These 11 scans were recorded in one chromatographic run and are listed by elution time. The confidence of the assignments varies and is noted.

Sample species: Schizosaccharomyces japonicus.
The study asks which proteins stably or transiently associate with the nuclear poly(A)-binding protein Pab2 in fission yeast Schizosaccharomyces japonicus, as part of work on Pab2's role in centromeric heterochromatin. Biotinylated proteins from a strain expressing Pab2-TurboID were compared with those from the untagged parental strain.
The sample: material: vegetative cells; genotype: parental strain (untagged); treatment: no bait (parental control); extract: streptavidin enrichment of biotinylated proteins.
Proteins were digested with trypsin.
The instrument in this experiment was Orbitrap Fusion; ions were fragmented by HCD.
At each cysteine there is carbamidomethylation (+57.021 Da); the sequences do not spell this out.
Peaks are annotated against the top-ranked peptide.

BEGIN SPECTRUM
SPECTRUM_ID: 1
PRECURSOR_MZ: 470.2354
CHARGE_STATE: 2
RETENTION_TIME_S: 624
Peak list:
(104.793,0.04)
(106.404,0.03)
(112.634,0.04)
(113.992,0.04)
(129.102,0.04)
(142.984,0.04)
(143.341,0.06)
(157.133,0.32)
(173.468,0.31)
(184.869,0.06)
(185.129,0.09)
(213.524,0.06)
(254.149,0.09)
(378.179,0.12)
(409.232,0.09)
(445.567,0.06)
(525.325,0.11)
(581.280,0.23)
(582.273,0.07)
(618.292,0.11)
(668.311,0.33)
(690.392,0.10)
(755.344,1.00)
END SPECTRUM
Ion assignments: no assignments
Putative peptide: none found

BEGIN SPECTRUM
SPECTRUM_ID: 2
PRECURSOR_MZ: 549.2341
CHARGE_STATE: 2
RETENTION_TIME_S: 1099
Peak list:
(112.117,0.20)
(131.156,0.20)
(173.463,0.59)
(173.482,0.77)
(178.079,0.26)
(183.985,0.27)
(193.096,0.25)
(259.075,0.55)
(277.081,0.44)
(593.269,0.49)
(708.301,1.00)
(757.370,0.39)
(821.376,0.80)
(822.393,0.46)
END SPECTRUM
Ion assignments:
  593.269 y5
  708.301 y6
  821.376 y7
  277.081 b2
  259.075 b2-H2O
Putative peptide: EM[Oxidation]IDGVM[Oxidation]DR
Reliability: fairly confident
Alternative assignments: -
Calculated monoisotopic mass: 1096.4529 Da

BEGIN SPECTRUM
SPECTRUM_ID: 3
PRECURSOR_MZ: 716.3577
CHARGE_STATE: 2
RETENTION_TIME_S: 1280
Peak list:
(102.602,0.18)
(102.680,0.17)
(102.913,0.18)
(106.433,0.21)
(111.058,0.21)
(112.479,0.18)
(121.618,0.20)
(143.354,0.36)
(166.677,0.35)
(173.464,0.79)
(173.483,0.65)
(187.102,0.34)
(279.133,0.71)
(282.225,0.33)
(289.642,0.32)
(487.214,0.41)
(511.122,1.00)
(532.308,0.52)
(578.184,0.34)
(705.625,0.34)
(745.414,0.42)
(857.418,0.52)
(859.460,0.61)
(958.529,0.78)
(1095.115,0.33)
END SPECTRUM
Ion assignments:
  532.308 y5
  745.414 y7
  859.460 y8
  958.529 y9
Putative peptide: SEEQVNNVTQGVK
Reliability: fairly confident
Alternative assignments: -
Calculated monoisotopic mass: 1430.7001 Da

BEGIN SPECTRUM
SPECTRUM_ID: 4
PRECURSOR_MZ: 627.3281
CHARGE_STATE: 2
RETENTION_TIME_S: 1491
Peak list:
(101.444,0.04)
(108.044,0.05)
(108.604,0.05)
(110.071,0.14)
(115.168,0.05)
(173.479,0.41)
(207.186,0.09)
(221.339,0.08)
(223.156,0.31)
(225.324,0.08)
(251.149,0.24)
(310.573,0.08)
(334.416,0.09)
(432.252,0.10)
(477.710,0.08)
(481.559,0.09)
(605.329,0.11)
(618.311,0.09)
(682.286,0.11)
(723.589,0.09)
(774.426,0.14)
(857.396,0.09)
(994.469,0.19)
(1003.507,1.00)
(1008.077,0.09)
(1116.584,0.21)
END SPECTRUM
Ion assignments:
  1003.507 y9
  1116.584 y10
  251.149 b2
  223.156 a2
  618.311 p-H2O++
  110.071 H immonium
Putative peptide: HISSLVEEPSR
Reliability: tentative
Alternative assignments: -

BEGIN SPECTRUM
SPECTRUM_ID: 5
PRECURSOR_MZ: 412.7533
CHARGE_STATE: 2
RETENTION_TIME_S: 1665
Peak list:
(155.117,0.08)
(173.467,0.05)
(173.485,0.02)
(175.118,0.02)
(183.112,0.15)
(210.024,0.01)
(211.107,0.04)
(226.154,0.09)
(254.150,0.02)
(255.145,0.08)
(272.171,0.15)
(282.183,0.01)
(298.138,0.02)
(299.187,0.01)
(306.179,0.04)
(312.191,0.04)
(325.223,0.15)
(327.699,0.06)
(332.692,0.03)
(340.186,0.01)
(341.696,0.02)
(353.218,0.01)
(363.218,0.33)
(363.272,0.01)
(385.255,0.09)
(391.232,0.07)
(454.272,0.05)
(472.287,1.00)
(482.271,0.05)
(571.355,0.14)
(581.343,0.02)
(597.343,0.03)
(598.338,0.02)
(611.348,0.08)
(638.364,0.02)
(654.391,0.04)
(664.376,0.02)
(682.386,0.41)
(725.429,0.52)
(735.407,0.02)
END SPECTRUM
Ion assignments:
  175.118 y1
  272.171 y2
  454.272 b4
  255.145 y2-NH3
  211.107 b2-H2O
Putative peptide: IDPKVPR
Reliability: doubtful
Alternative assignments: -

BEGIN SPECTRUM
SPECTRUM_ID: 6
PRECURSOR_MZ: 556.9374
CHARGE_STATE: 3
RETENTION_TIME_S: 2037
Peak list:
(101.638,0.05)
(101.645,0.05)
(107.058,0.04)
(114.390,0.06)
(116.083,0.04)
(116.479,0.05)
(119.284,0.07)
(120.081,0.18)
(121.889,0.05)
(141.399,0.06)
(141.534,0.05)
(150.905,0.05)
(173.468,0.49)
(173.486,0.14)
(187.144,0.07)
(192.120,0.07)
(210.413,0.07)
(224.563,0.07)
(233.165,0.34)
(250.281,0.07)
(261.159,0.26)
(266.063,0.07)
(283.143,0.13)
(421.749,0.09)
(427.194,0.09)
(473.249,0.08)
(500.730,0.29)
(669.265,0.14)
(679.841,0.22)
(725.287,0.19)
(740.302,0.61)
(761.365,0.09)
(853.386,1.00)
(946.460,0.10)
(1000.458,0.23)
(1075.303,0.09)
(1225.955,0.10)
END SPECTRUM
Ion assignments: no assignments
Putative peptide: unidentified

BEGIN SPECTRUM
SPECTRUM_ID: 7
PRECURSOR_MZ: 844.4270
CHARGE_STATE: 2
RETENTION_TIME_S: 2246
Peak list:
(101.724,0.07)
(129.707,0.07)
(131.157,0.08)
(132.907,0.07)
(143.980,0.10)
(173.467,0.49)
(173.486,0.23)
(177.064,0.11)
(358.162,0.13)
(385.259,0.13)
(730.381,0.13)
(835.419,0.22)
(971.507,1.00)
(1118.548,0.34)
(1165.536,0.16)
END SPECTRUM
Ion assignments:
  971.507 y8
  1118.548 y9
  358.162 b3
  835.419 p-H2O++
Putative peptide: EIDIVM[Oxidation]PGYTHLQR
Reliability: tentative
Alternative assignments: -

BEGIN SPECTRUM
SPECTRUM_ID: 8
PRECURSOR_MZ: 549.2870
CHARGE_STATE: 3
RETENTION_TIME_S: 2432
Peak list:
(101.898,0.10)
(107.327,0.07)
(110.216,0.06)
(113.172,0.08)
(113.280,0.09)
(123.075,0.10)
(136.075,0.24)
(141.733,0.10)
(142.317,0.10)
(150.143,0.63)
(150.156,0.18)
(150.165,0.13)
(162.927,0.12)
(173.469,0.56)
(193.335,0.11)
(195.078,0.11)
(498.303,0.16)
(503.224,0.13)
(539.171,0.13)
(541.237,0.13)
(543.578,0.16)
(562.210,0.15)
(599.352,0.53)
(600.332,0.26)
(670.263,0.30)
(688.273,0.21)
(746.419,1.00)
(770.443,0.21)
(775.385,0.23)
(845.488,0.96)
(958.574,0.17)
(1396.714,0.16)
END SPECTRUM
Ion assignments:
  498.303 y4
  599.352 y5
  746.419 y6
  845.488 y7
  958.574 y8
  688.273 b6
  670.263 b6-H2O
Putative peptide: IEDDNTLVFTTHLK
Reliability: fairly confident
Alternative assignments: -
Calculated monoisotopic mass: 1644.8359 Da

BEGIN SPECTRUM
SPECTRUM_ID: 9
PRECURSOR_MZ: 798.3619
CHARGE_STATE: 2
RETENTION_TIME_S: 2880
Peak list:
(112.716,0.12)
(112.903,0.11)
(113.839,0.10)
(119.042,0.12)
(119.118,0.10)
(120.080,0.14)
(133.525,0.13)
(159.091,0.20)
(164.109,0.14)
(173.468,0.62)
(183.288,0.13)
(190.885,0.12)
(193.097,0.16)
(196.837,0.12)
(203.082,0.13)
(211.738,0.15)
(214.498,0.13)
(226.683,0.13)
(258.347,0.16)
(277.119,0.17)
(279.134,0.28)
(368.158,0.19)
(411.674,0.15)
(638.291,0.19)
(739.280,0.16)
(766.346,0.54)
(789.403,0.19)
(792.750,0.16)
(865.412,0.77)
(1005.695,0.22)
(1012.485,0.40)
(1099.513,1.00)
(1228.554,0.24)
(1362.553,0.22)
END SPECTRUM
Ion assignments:
  638.291 y5
  766.346 y6
  865.412 y7
  1012.485 y8
  1099.513 y9
  1228.554 y10
  368.158 b3
  203.082 b2-H2O
  193.097 a2
  277.119 internal FE
  120.080 F immonium
Putative peptide: GYFESFVQNDYAR
Reliability: confident
Alternative assignments: -
Calculated monoisotopic mass: 1594.7052 Da

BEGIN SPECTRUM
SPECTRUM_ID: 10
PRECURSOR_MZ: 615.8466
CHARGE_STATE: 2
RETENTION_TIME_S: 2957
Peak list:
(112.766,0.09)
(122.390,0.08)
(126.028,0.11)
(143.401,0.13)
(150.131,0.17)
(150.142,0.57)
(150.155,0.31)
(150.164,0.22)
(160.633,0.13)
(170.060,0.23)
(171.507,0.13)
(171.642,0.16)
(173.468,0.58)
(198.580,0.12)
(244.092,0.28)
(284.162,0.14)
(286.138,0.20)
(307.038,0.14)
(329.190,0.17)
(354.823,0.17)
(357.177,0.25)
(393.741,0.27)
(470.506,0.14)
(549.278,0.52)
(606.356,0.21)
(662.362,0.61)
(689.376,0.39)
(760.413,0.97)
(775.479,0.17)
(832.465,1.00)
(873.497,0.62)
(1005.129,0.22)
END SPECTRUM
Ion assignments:
  329.190 y3
  549.278 y5
  662.362 y6
  832.465 y8
  286.138 b3
Putative peptide: GDIIGIIGYPGR
Reliability: fairly confident
Alternative assignments: -
Calculated monoisotopic mass: 1229.6768 Da
Probably mixed in: DAGLIAGMNVLR, charge 2, m/z 615.34; its peaks: b3 244.092, b4 357.177, y6 689.376, y7 760.413, y8 873.497

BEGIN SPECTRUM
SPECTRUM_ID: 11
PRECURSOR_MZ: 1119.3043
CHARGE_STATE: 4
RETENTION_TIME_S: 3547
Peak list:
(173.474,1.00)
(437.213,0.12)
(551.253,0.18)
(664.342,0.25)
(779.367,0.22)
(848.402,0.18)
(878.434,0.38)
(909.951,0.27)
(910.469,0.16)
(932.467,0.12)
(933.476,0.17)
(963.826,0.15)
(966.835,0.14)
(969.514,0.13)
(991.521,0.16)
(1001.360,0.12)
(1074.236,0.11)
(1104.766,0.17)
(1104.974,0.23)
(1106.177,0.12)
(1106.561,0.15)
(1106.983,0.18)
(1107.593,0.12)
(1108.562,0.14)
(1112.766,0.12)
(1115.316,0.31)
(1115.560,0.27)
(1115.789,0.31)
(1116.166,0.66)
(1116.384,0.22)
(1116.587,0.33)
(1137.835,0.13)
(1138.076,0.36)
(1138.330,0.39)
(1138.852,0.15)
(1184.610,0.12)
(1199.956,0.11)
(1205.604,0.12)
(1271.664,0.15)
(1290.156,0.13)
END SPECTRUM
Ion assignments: no assignments
Putative peptide: no reliable match